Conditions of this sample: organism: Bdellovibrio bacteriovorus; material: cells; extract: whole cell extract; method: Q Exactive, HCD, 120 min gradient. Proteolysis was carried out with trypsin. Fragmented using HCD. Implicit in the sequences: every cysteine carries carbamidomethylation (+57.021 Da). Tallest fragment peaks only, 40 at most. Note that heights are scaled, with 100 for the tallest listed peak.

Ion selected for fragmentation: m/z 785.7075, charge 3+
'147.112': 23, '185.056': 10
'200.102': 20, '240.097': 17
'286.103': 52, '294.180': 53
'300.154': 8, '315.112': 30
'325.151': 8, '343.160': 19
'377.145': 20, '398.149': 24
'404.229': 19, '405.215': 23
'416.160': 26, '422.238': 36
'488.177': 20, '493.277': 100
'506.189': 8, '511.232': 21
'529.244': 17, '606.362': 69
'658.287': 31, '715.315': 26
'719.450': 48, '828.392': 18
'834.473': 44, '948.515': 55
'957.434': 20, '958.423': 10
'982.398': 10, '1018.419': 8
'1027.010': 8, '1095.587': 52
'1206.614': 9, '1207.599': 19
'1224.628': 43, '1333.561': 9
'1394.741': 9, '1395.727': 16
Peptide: DSTPGCTIEGIEFNDLLAQFK
Confidence in the match: 99%
PTMs: only the fixed ones; Molecular formula: C103H159N25O36S; Calculated mass: 2354.1100 Da; Cleavages seen: 12 of 20; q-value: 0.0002; Species: Bdellovibrio bacteriovorus
Ion assignments:
'147.112': 23 y1, '185.056': 10 b2-H2O
'200.102': 20 int(AQ), '240.097': 17 n/a
'286.103': 52 b3-H2O, '294.180': 53 y2
'300.154': 8 int(IEG), '315.112': 30 int(PGC)
'325.151': 8 n/a, '343.160': 19 int(NDL)
'377.145': 20 int(FND), '398.149': 24 n/a
'404.229': 19 y3-H2O, '405.215': 23 y3-NH3
'416.160': 26 int(TPGC), '422.238': 36 y3
'488.177': 20 n/a, '493.277': 100 y4
'506.189': 8 int(EFND), '511.232': 21 n/a
'529.244': 17 int(PGCTI), '606.362': 69 y5
'658.287': 31 int(PGCTIE), '715.315': 26 n/a
'719.450': 48 y6, '828.392': 18 n/a
'834.473': 44 y7, '948.515': 55 y8
'957.434': 20 n/a, '958.423': 10 n/a
'982.398': 10 n/a, '1018.419': 8 b10
'1027.010': 8 n/a, '1095.587': 52 y9
'1206.614': 9 y10-H2O, '1207.599': 19 y10-NH3
'1224.628': 43 y10, '1333.561': 9 n/a
'1394.741': 9 y12, '1395.727': 16 n/a